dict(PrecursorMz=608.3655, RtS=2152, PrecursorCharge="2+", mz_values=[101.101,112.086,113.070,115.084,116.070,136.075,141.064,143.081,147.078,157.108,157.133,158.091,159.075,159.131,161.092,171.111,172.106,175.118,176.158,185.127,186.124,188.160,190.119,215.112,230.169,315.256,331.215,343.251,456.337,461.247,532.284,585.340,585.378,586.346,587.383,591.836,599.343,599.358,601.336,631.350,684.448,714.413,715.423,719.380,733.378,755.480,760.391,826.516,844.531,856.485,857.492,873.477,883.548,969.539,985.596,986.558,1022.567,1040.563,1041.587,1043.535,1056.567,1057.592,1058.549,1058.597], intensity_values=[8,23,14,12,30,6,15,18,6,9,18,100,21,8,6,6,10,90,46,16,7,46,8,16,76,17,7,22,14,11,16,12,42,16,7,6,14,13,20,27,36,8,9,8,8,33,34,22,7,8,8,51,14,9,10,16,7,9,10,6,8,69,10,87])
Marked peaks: {"158.091": "y1-NH3", "175.118": "y1", "230.169": "whole tag", "873.477": "y9", "585.378": "b3", "684.448": "b4", "760.391": "y8", "755.480": "b5", "631.350": "y7", "112.086": "R-NH3 immonium", "826.516": "b6", "343.251": "b1", "159.075": "int. GT", "143.081": "int. AA", "315.256": "a1", "532.284": "y6", "215.112": "y2-NH3", "141.064": "int. GT-H2O", "456.337": "b2", "883.548": "b7", "599.358": "precursor-H2O^2+", "461.247": "y5", "157.108": "y1-H2O", "171.111": "int. VA"}
Proposed sequence: (tmt)-LLEVAAGTGR
P(correct): 99%
Mods: a TMT 6/10/11-plex tag on the N-terminus
Precursor error: -1.7 ppm
Backbone bonds with an ion: 8 of 9
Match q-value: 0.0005
From protein: Methyltransf_25 domain-containing protein (HaLaN_19330, A0A699ZI56)

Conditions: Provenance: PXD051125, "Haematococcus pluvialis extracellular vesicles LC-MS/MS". The study profiles the proteins of extracellular vesicles isolated from the culture medium of the microalga Haematococcus pluvialis at three growth stages (green vegetative motile, green nonmotile, red nonmotile cyst), grown under high light and sodium acetate stress. Two biological replicates per stage were TMT-labelled, pooled, and fractionated by HPLC before LC-MS/MS. Sample details: organism: Haematococcus pluvialis; material: extracellular vesicles from culture medium; treatment: high light (350 µmol/m2/s) and sodium acetate (45 mM) stress; extract: exosome protein extraction kit, tryptic peptides; method: TMT labelling, HPLC fractionation, LC-MS/MS. The protease here was trypsin.